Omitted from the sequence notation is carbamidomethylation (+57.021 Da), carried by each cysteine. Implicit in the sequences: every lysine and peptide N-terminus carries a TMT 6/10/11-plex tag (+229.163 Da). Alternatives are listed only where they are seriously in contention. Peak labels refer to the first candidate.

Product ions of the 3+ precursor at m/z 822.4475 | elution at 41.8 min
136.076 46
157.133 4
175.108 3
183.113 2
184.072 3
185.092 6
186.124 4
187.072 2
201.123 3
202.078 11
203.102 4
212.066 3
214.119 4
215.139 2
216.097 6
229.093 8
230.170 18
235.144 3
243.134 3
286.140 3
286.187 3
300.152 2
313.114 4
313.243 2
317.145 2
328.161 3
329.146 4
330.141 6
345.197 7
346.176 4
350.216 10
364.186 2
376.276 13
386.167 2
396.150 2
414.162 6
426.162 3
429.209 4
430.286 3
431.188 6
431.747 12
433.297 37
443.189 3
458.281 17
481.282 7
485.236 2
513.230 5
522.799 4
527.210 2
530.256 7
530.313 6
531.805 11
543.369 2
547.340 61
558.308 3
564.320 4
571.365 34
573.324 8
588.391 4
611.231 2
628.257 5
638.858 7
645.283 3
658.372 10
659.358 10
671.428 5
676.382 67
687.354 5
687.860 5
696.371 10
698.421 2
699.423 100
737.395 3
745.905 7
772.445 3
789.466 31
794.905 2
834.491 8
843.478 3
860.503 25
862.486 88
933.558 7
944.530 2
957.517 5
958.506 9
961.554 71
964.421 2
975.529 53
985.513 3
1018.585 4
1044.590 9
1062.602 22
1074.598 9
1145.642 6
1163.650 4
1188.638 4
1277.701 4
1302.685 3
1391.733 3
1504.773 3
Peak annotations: y(1) at 376.276, y(2) at 433.297, y(3) at 547.340, y(4) at 676.382, y(5) at 789.466, y(6) at 860.503, y(7) at 975.529, y(8) at 1074.598, y(9) at 1188.638, y(10) at 1302.685, y(12) at 1504.773, b(1) at 345.197, b(2) at 458.281, b(3) at 571.365, b(4) at 699.423, b(5) at 862.486, b(6) at 961.554, b(7) at 1062.602, b(8) at 1163.650, b(9) at 1277.701, b(10) at 1391.733, y(3)-NH3 at 530.313, y(4)-H2O at 658.372, y(4)-NH3 at 659.358, y(5)-NH3 at 772.445, y(6)-NH3 at 843.478, y(7)-H2O at 957.517, y(7)-NH3 at 958.506, b(6)-NH3 at 944.530, b(7)-H2O at 1044.590, b(8)-H2O at 1145.642, a(2) at 430.286, a(3) at 543.369, a(4) at 671.428, a(5) at 834.491, a(6) at 933.558, int(TT-CO) at 175.108, int(VT-H2O) at 183.113, int(TT-H2O) at 185.092, int(NV-CO) at 186.124, int(DA) at 187.072, int(VT) at 201.123, int(TT) at 203.102, int(NV) at 214.119, int(LE-CO) at 215.139, int(TN) at 216.097, int(NN) at 229.093, int(LE) at 243.134, int(VDA) at 286.140, int(TTN) at 317.145, int(NNV) at 328.161, int(NVD) at 329.146, int(TNN) at 330.141, int(YVT-H2O) at 346.176, int(YVT) at 364.186, int(TNNV) at 429.209, int(TTNN) at 431.188, int(NNVD) at 443.189, Imm-Y at 136.076, tag ion at 230.170
Candidate: DLLQYVTTNNVDALENGK 99%
Mods: only the fixed ones
Formula: C102[13C]8H179N25[15N]2O36
Error: -0.3 ppm
Intensity explained: 83%
Precursor neutral mass: 2464.321 Da

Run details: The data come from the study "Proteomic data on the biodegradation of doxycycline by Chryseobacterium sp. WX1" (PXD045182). Derived from Chryseobacterium sp. P567. Experimental condition: strain: WX1; material: cells; time: 24 h; medium: doxycycline degradation medium. Peptides were generated by digestion with trypsin. Fragmentation: HCD; instrument: Orbitrap Exploris 480.